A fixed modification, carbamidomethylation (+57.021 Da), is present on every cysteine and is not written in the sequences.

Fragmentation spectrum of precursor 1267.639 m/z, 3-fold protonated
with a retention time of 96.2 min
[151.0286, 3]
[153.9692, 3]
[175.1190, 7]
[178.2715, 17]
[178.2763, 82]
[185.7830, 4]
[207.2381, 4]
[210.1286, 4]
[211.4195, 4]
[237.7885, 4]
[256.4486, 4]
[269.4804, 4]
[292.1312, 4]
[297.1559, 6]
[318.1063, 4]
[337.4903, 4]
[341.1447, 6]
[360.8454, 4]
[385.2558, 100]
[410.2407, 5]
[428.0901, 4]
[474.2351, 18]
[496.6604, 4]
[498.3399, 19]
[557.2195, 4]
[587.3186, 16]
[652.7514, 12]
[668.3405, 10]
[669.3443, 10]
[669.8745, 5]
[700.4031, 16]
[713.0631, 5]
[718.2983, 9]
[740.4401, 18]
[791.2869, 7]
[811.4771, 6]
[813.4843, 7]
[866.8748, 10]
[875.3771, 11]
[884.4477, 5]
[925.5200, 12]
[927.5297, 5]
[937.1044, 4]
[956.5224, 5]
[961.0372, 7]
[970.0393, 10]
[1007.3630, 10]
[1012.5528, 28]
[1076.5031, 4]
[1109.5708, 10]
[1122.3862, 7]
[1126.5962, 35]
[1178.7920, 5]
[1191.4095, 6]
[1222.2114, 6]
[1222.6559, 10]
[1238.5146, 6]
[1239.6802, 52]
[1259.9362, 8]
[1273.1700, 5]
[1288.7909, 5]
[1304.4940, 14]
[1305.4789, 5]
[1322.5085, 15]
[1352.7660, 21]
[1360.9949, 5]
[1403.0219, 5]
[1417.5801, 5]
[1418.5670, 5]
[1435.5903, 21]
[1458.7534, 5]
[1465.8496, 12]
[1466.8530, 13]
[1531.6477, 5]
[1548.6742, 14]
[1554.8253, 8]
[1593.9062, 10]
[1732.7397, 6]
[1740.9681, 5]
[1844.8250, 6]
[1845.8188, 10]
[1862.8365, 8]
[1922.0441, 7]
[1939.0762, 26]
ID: DPENTSM[+15.9949]DTDSLLLNSLPTFQLILNSNANQIPLR [0.99]
Modified residues: oxidation on M7; Elemental formula: C163H266N44O58S; Share of listed intensity explained: 65%; Backbone bonds with an ion: 21 of 33; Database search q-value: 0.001; Protein: Minichromosome maintenance protein 5 (MCM5, P29496); Residues: 116-149; Protein's organism: Saccharomyces cerevisiae; Observed mass: 3799.895 Da
Matched peaks:
- y3, 385.2558
- y11, 1239.6802
- y10, 1126.5962
- y9, 1012.5528
- y17, 1939.0762
- b13, 1435.5903
- y12, 1352.7660
- y4, 498.3399
- PTFQ internal, 474.2351
- y6, 740.4401
- PTFQL internal, 587.3186
- PTFQLI internal, 700.4031
- b12, 1322.5085
- b12-H2O, 1304.4940
- b14, 1548.6742
- y13 13C, 1466.8530
- y8, 925.5200
- y13, 1465.8496
- y11-NH3, 1222.6559
- y14, 1593.9062
- b9, 1007.3630
- b17-NH3, 1845.8188
- y10-NH3, 1109.5708
- y17 2+, 970.0393
- b17, 1862.8365
- b10, 1122.3862
- y1, 175.1190
- y17-NH3, 1922.0441
- y17-H2O 2+, 961.0372
- b7, 791.2869
- y7, 811.4771
- PEN internal, 341.1447
- b17-H2O, 1844.8250
- b11-H2O, 1191.4095
- y15, 1740.9681
- b13-NH3, 1418.5670
- b12-NH3, 1305.4789
- b13-H2O, 1417.5801
- b14-NH3, 1531.6477
- b5, 557.2195

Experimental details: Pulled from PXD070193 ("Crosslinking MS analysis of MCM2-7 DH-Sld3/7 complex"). Sample: Saccharomyces cerevisiae. Recorded for this sample: run type: fraction series; material: purified MCM2-7 double hexamer-Sld3/Sld7 protein complex; treatment: BS3 crosslinking; dose: 5 mM BS3; extract: tryptic peptides, size exclusion enriched crosslinked peptides; fraction: SEC fraction 6. The proteins were cleaved with trypsin. Instrument = Orbitrap Fusion Lumos.